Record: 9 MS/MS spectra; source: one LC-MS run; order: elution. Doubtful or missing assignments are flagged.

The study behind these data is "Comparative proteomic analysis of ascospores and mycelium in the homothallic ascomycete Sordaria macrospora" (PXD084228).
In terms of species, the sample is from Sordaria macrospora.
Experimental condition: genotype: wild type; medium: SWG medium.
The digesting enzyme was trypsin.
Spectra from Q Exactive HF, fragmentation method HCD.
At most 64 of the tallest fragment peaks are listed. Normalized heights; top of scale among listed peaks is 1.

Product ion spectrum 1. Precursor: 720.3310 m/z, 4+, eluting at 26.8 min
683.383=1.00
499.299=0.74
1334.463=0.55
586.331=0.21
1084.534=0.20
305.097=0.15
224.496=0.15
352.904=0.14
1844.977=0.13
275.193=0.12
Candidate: GAGTN(deam)ASSHLYDDDLM(ox)KADGSAPSPVQR at M+1 (confidence 45%) or GAGTNASSHLYDDDLM(ox)KADGSAPSPVQR at M+2 (confidence 10%) or something else (confidence 45%)
Deamidation and a 13C precursor both add about 1 Da.
Interpreted peaks, assuming the first: 499.299 y4+ | 586.331 y5+ | 683.383 y6+ | 1084.534 y11+

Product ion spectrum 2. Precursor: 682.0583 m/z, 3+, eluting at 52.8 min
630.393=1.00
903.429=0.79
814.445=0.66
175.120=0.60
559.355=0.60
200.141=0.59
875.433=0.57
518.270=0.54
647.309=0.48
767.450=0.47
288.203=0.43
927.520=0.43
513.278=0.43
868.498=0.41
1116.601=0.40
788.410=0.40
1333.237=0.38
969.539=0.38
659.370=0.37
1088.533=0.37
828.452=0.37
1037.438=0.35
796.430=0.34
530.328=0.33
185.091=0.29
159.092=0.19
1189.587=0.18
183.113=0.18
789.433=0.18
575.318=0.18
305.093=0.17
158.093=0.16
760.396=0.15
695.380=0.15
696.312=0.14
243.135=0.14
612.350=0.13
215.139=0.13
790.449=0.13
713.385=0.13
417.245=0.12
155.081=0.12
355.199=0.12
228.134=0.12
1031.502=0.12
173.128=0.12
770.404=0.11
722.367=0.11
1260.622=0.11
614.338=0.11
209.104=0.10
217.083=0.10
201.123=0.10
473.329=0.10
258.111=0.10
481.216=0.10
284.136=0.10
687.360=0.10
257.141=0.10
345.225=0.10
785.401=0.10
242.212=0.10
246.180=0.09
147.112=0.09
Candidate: RQIDVTTIFTTHATLLGR at M+1 (confidence 99%)
Formula: C90H151N27O27 | Protein: Glycogen [starch] synthase (SMACR_06646, A0A8S8ZZL8) | Residues whose order the peaks leave open: R1-D4, T14-L15, L16-G17
Interpreted peaks: 175.120 y1+ | 345.225 y3+ | 559.355 y5+ | 630.393 y6+ | 767.450 y7+ | 868.498 y8+ | 969.539 y9+ | 1116.601 y10+ | 513.278 b4+ | 257.141 b4++ | 612.350 b5+ | 713.385 b6+ | 814.445 b7+ | 927.520 b8+ | 158.093 y1-NH3+ | 695.380 b6-H2O+ | 796.430 b7-H2O+

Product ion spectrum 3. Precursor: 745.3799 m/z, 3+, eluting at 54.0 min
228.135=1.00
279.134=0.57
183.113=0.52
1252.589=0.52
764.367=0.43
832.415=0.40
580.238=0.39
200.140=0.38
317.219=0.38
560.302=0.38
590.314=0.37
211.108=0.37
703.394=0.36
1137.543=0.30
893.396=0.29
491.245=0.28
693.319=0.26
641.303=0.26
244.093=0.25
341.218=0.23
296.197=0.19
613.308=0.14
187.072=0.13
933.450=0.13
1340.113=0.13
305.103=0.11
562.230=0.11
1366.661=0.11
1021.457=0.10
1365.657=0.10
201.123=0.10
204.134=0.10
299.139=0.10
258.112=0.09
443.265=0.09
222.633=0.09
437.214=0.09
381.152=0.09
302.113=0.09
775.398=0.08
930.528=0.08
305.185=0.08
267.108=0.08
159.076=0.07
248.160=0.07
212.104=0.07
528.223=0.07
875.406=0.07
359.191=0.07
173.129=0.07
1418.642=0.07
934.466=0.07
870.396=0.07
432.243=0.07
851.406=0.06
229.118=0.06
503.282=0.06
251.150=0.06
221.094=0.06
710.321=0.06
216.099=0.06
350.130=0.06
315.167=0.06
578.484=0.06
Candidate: LNLFNEHLN(deam)GFTGSQGADGLK at M+1 (confidence 75%) or LNLFNEHLNGFTGSQGADGLK at M+2 (confidence 15%)
Deamidation and a 13C precursor both add about 1 Da.
Protein: Uncharacterized protein (SMACR_02303, A0A8S8ZXE1)
Interpreted peaks, assuming the first: 317.219 y3+ | 432.243 y4+ | 503.282 y5+ | 560.302 y6+ | 775.398 y8+ | 832.415 y9+ | 933.450 y10+ | 1137.543 y12+ | 1252.589 y13+ | 1365.657 y14+ | 228.135 b2+ | 341.218 b3+ | 211.108 b2-NH3+ | 851.406 b7-NH3+ | 764.367 b14-H2O++ | 200.140 a2+ | 159.076 int(TG) | 187.072 int(AD) | 201.123 int(LN(deam)-CO) | 216.099 int(SQ) | 229.118 int(LN(deam)) | 244.093 int(NE) | 251.150 int(HL) | 267.108 int(EH) | 381.152 int(NEH) | 528.223 int(FNEH) | 1366.661 y14+ M+1

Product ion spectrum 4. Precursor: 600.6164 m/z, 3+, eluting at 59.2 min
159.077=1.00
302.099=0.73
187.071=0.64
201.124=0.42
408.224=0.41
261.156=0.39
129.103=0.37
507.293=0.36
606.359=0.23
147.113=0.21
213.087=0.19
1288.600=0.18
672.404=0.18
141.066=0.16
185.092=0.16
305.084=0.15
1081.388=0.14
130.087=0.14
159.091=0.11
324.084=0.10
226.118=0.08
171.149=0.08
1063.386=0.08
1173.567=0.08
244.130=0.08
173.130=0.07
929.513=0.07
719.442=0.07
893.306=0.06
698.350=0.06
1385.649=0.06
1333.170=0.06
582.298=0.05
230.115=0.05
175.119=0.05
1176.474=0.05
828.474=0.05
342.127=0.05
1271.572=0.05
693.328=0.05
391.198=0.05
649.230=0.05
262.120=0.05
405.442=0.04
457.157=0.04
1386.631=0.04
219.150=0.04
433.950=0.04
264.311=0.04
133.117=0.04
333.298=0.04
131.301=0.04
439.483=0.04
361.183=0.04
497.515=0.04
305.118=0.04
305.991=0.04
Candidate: DADIPDEDTSLVVFNK with a sodium ion in place of a proton (+21.982 Da) (unlocalised) (confidence 90%)
Protein: Heat shock protein Hsp88 (SMACR_01721, A0A8S8ZYJ1)
Interpreted peaks: 147.113 y1+ | 261.156 y2+ | 408.224 y3+ | 507.293 y4+ | 606.359 y5+ | 719.442 y6+ | 1173.567 y10+ | 1288.600 y11+ | 1385.649 y12+ | 693.328 y12++ | 187.071 b2+ | 302.099 b3+ | 893.306 b8+ | 1081.388 b10+ | 129.103 y1-H2O+ | 130.087 y1-NH3+ | 244.130 y2-NH3+ | 391.198 y3-NH3+ | 1271.572 y11-NH3+ | 1063.386 b10-H2O+ | 1176.474 b11-H2O+ | 159.077 a2+ | 173.130 int(SL-CO) | 185.092 int(PD-CO) | 201.124 int(SL) | 213.087 int(PD) | 262.120 int(FN) | 361.183 int(VFN)

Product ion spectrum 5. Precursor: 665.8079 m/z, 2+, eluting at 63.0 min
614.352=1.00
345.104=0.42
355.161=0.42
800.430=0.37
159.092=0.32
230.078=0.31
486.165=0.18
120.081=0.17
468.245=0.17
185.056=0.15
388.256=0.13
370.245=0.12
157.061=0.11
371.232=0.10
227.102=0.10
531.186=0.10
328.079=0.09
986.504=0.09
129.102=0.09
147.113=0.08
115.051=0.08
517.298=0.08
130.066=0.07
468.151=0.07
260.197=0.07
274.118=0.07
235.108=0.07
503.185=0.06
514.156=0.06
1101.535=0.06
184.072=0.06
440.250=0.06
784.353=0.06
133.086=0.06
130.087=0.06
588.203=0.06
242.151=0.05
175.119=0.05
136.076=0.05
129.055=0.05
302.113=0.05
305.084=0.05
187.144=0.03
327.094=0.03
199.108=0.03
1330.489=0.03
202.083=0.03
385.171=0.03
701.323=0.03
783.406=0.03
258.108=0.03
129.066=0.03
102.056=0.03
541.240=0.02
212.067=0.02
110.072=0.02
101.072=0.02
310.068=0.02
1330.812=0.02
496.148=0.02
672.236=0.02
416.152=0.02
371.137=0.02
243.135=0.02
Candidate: NN(deam)DWWPEQLK (confidence 75%) or N(deam)NDWWPEQLK (confidence 25%)
These differ only in where the modification sits.
Protein: Catalase-peroxidase (katG, A0A8S8ZXI8)
Interpreted peaks, assuming the first: 147.113 y1+ | 260.197 y2+ | 388.256 y3+ | 517.298 y4+ | 614.352 y5+ | 800.430 y6+ | 986.504 y7+ | 1101.535 y8+ | 230.078 b2+ | 345.104 b3+ | 531.186 b4+ | 129.102 y1-H2O+ | 130.087 y1-NH3+ | 370.245 y3-H2O+ | 371.232 y3-NH3+ | 783.406 y6-NH3+ | 212.067 b2-H2O+ | 327.094 b3-H2O+ | 328.079 b3-NH3+ | 514.156 b4-NH3+ | 202.083 a2+ | 199.108 int(PE-CO) | 227.102 int(PE) | 242.151 int(QL) | 258.108 int(EQ) | 274.118 int(DW-CO) | 302.113 int(DW) | 355.161 int(PEQ) | 468.245 int(PEQL) | 541.240 int(WPEQ) | 101.072 imm Q | 102.056 imm E | 159.092 imm W

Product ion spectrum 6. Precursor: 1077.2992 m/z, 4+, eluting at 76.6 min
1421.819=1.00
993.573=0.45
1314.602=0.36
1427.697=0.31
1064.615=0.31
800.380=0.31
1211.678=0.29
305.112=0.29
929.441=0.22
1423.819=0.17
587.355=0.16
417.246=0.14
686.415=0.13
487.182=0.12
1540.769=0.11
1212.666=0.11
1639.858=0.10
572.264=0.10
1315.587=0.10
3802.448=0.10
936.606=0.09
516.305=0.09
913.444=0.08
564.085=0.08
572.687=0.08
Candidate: KNDDVEVEGQSLLLVEEEEINDEQQPLFAGHIVAVIER at M+2 (confidence 75%) or KNDDVEVEGQSLLLVEEEEIN(deam)DEQQPLFAGHIVAVIER at M+1 (confidence 10%) or something else (confidence 15%)
Deamidation and a 13C precursor both add about 1 Da.
Protein: RNB domain-containing protein (SMACR_07544, A0A8S8ZWR5)
Interpreted peaks, assuming the first: 417.246 y3+ | 516.305 y4+ | 587.355 y5+ | 686.415 y6+ | 993.573 y9+ | 1064.615 y10+ | 1211.678 y11+ | 1421.819 y13+ | 572.264 b5+ | 800.380 b7+ | 1314.602 b12+ | 1427.697 b13+ | 1540.769 b14+ | 1639.858 b15+

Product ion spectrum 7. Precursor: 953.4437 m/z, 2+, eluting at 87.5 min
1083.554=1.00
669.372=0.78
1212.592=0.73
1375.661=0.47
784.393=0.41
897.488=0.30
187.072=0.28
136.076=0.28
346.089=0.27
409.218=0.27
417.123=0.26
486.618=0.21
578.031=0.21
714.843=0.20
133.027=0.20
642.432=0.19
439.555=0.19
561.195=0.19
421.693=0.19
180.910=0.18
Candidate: ADDDLYEWIDFIYAR at M+1 (confidence 99%)
Formula: C89H121N19O28 | Protein: non-specific serine/threonine protein kinase (SMACR_08843, A0A8S8ZHF6) | Residues whose order the peaks leave open: A1-D2, F11-I12, Y13-R15
Interpreted peaks: 409.218 y3+ | 669.372 y5+ | 784.393 y6+ | 897.488 y7+ | 1083.554 y8+ | 1212.592 y9+ | 1375.661 y10+ | 187.072 b2+ | 417.123 b4+ | 346.089 int(DDD) | 136.076 imm Y

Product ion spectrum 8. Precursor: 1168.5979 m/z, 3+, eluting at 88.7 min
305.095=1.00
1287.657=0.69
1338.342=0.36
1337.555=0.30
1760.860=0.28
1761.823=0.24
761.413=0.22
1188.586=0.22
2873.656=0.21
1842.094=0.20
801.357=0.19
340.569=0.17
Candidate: EQWGGAIYPLIQNLASPNYVVYTYAATTLER at M+2 (confidence 45%) or EQWGGAIYPLIQN(deam)LASPNYVVYTYAATTLER at M+1 (confidence 5%) or something else (confidence 50%)
Deamidation and a 13C precursor both add about 1 Da.
Interpreted peaks, assuming the first: 761.413 y7+ | 1188.586 y10+ | 1287.657 y11+ | 1760.860 y15+

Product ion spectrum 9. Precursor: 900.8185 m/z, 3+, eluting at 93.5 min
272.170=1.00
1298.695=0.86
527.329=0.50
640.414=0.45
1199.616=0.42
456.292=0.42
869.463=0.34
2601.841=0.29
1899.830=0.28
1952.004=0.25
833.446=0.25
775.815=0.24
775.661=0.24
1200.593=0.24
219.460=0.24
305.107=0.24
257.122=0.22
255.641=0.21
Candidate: SVVAEAAQIYQQIVDDSELLAAIPR at M+1 (confidence 90%)
Formula: C119H195N31O40 | Protein: Uncharacterized protein (SMACR_03655, A0A8S8ZZW3) | Residues whose order the peaks leave open: S1-I9, Y10-I13, D15-L19, A22-I23, P24-R25
Interpreted peaks: 272.170 y2+ | 456.292 y4+ | 527.329 y5+ | 640.414 y6+ | 1199.616 y11+ | 1298.695 y12+ | 869.463 b9+ | 257.122 int(QQ)